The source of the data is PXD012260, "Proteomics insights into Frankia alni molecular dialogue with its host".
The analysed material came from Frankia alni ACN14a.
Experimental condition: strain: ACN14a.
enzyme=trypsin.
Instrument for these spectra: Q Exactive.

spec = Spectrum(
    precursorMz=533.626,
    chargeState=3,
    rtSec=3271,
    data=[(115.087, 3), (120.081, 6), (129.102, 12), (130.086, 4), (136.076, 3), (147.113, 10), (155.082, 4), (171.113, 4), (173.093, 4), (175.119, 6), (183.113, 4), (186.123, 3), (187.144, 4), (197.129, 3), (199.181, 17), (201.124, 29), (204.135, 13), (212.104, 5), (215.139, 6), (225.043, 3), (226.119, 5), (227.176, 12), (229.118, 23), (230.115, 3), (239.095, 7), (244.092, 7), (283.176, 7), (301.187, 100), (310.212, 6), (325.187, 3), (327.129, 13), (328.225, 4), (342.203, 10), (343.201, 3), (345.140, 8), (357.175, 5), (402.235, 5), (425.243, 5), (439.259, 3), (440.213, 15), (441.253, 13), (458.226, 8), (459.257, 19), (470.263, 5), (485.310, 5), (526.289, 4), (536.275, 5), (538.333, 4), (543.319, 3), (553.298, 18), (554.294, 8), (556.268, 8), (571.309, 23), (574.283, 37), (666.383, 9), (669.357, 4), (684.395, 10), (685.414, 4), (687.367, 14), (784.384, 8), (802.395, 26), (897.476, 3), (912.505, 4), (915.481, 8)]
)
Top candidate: LLDQTLIDLDGTPGK
Confidence in the match: almost certain, 99%
Elemental formula: C70H119N17O25
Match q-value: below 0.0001
Species: Frankia alni
Precursor neutral mass: 1597.856 Da
Stretches of unproven order: none
Fragment annotation: 147.113 y1; 204.135 y2; 301.187 y3; 402.235 y4; 459.257 y5; 574.283 y6; 687.367 y7; 802.395 y8; 915.481 y9; 227.176 b2; 342.203 b3; 470.263 b4; 571.309 b5; 684.395 b6; 912.505 b8; 129.102 y1-H2O; 130.086 y1-NH3; 186.123 y2-H2O; 283.176 y3-H2O; 556.268 y6-H2O; 669.357 y7-H2O; 784.384 y8-H2O; 897.476 y9-H2O; 553.298 b5-H2O; 666.383 b6-H2O; 199.181 a2; 543.319 a5; 155.082 int. PG; 187.144 int. TL-CO; 197.129 int. TL-H2O; 201.124 int. LD-CO; 212.104 int. QT-H2O; 215.139 int. TL; 229.118 int. LD; 230.115 int. QT; 244.092 int. DQ; 310.212 int. TLI-H2O; 325.187 int. QTL-H2O; 327.129 int. DQT-H2O; 328.225 int. TLI; 343.201 int. QTL; 345.140 int. DQT; 357.175 int. LDQ; 458.226 int. LDQT